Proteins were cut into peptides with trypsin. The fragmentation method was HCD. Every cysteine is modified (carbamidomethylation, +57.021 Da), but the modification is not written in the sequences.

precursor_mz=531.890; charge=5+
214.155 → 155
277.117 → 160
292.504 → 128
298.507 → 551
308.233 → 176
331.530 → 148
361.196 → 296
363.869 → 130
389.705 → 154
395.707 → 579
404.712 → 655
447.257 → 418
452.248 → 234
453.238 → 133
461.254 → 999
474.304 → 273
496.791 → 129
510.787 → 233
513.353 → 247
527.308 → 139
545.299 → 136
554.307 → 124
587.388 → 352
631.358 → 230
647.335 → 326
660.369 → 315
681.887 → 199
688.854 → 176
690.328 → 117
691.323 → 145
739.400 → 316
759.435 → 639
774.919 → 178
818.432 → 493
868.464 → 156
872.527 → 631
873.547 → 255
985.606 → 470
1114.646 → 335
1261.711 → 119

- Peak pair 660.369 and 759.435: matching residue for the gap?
  Here the gap is 99.066, a match for valine (V) with its residue mass of 99.068.

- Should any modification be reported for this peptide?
  Modifications to report: none.

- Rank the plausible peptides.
  RRVDGHSLVSADTFELLVDRLEK (99%)

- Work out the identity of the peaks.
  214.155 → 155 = n/a
277.117 → 160 = internal FE
292.504 → 128 = n/a
298.507 → 551 = n/a
308.233 → 176 = n/a
331.530 → 148 = n/a
361.196 → 296 = b6++
363.869 → 130 = n/a
389.705 → 154 = n/a
395.707 → 579 = b7-H2O++
404.712 → 655 = b7++
447.257 → 418 = n/a
452.248 → 234 = b8-H2O++
453.238 → 133 = n/a
461.254 → 999 = b8++
474.304 → 273 = n/a
496.791 → 129 = n/a
510.787 → 233 = b9++
513.353 → 247 = n/a
527.308 → 139 = b4
545.299 → 136 = b10-H2O++
554.307 → 124 = b10++
587.388 → 352 = n/a
631.358 → 230 = y10++
647.335 → 326 = b12++
660.369 → 315 = y5
681.887 → 199 = y11++
688.854 → 176 = b13-H2O++
690.328 → 117 = n/a
691.323 → 145 = n/a
739.400 → 316 = y12++
759.435 → 639 = y6
774.919 → 178 = y13++
818.432 → 493 = y14++
868.464 → 156 = n/a
872.527 → 631 = y7
873.547 → 255 = n/a
985.606 → 470 = y8
1114.646 → 335 = y9
1261.711 → 119 = y10

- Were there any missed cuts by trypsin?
  3 altogether: after R1, R2 and R20.

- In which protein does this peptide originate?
  Bromodomain and PHD finger-containing protein 3 (BRPF3, Q9ULD4), residues 171 to 193.